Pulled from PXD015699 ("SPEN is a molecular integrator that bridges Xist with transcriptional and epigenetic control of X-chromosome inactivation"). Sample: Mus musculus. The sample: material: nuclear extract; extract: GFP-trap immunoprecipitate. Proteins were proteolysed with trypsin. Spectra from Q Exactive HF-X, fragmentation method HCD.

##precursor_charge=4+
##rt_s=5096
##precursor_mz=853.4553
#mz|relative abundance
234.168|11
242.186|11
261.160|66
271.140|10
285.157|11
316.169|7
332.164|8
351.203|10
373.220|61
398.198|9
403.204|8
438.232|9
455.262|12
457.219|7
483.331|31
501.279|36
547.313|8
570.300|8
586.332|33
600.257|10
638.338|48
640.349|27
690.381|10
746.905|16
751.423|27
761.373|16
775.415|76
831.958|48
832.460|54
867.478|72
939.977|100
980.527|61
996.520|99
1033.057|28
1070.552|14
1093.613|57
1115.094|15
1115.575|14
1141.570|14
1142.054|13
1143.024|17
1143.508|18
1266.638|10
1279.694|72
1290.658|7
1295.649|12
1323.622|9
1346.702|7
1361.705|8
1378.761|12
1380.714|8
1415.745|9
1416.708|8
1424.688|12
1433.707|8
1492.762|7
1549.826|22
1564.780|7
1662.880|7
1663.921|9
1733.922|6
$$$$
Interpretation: ILKQPATQSDTYSMLALGNVWLQTLHQPTR
Probability correct: 99%
Close rivals: nothing close
Mods: none
Theoretical neutral mass: 3409.7816 Da
Precursor error: +3.1 ppm
Taxon: Mus musculus
What each peak is:
* 373.22 = y3
* 501.28 = y4
* 638.34 = y5
* 751.42 = y6
* 980.53 = y8
* 1093.61 = y9
* 547.31 = y9(2+)
* 1279.69 = y10
* 640.35 = y10(2+)
* 1378.76 = y11
* 746.91 = y12(2+)
* 1549.83 = y13
* 775.42 = y13(2+)
* 831.96 = y14(2+)
* 867.48 = y15(2+)
* 1033.06 = y18(2+)
* 483.33 = b4
* 1346.70 = b12
* 1564.78 = b14
* 1416.71 = b13-NH3
* 242.19 = int(LK)
* 271.14 = int(GNV)
* 285.16 = int(LGN)
* 316.17 = int(MLA)
* 332.16 = int(SML)
* 403.20 = int(SMLA)
* 457.22 = int(GNVW)
* 832.46 = y14(2+) isotope